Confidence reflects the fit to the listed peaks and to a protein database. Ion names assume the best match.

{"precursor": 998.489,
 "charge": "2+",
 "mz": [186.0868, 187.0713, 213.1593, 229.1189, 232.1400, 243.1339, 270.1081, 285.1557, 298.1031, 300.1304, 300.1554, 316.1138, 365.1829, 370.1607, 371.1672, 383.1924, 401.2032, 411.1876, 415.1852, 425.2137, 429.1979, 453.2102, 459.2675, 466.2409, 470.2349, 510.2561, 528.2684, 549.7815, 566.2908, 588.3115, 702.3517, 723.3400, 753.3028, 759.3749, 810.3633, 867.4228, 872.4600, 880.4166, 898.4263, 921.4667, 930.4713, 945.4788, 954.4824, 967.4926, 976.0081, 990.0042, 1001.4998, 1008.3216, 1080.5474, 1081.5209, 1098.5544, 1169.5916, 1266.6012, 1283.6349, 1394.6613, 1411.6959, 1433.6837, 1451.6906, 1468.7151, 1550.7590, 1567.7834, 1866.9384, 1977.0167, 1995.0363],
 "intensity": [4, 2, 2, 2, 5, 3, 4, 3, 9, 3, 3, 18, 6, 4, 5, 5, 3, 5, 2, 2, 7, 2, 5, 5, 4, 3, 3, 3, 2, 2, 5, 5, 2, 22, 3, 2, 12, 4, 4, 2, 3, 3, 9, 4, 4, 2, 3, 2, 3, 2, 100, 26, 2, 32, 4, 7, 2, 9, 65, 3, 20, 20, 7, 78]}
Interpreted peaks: {"y10": 1098.5544, "y14": 1468.7151, "y12": 1283.6349, "y11": 1169.5916, "y7": 759.3749, "y18": 1866.9384, "y15": 1567.7834, "b3": 316.1138, "y8": 872.4600, "b3-H2O": 298.1031, "y14-NH3": 1451.6906, "y13": 1411.6959, "b4": 429.1979, "b4-H2O": 411.1876, "y2": 232.1400, "int. GQNA": 371.1672, "y4": 459.2675, "y6": 702.3517, "int. GQ": 186.0868, "b9-H2O": 880.4166, "y13-NH3": 1394.6613, "b9": 898.4263, "int. VGQ": 285.1557, "int. GEI": 300.1554, "b5-H2O": 510.2561, "a4": 401.2032, "b5": 528.2684, "y10-H2O": 1080.5474, "y9": 1001.4998, "y15-NH3": 1550.7590, "b8-NH3": 810.3633, "int. EI": 243.1339, "y10++": 549.7815, "int. GQN": 300.1304, "y12-NH3": 1266.6012, "b2": 187.0713, "int. IV": 213.1593, "y10-NH3": 1081.5209, "y5": 588.3115}
ID: EGEIVGQNAPEIGNENIGR
Confidence in the match: near certain, 99%
Mods: none
Monoisotopic mass: 1994.9657 Da
Explained intensity: 73%
Bond coverage: 16 of 18
Protein match: Protein SQS1 (SQS1, P53866)
Position in protein: 707-725
Order not fixed by the main ion series: N16-I17, G18-R19

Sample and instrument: This sample is of Saccharomyces cerevisiae origin. Digestion: trypsin. Measurements were performed with Orbitrap Fusion Lumos as the instrument. Processing: isotope clusters collapsed and converted to charge 1; other peaks left as measured.